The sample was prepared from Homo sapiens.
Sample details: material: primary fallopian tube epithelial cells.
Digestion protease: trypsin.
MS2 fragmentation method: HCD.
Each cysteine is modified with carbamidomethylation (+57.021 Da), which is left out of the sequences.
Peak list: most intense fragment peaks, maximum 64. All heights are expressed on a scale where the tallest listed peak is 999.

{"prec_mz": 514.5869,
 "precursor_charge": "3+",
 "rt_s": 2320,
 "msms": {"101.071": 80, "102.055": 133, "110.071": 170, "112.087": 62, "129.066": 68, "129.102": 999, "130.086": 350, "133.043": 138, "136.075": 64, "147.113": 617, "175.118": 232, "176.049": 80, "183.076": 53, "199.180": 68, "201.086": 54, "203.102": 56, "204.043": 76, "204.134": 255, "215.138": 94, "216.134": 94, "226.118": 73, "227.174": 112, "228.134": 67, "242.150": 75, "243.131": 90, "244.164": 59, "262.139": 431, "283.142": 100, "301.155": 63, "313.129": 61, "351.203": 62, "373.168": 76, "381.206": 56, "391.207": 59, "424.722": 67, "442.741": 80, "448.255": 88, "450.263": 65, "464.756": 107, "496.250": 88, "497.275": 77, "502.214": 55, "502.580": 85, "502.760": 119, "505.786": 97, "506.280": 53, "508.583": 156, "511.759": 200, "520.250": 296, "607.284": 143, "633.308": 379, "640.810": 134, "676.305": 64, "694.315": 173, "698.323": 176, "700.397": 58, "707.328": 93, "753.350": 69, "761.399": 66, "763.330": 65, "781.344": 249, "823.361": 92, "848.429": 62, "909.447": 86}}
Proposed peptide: RYAESSSKLEEDK [almost certain]
Formula: C64H104N18O26
Monoisotopic mass: 1540.7369 Da
Error: +1.3 ppm
Backbone bonds with an ion: 9 of 12
From protein: Ankycorbin (RAI14, Q9P0K7)
Position in protein: 868-880
Taxon: Homo sapiens
Observed mass: 1540.739 Da
Residues the ladder does not order: R1-A3
Peak labels: 102.06 [immonium E] | 112.09 [immonium R-NH3] | 129.10 [y1-H2O+] | 130.09 [y1-NH3+] | 136.08 [immonium Y] | 147.11 [y1+] | 183.08 [internal AE-H2O] | 201.09 [internal AE] | 215.14 [internal LE-CO] | 216.13 [internal SK] | 243.13 [internal LE] | 262.14 [y2+] | 373.17 [y3-H2O+] | 381.21 [y6++] | 391.21 [b3+] | 424.72 [y7++] | 502.21 [y4-H2O+] | 502.76 [b9-H2O++] | 508.58 [precursor-H2O+++] | 511.76 [b9++] | 520.25 [b4+] | 607.28 [b5+] | 633.31 [y5+] | 640.81 [b11++] | 676.31 [b6-H2O+] | 694.32 [b6+] | 698.32 [b12++] | 753.35 [a7+] | 761.40 [y6+] | 763.33 [b7-H2O+] | 781.34 [b7+] | 848.43 [y7+] | 909.45 [b8+]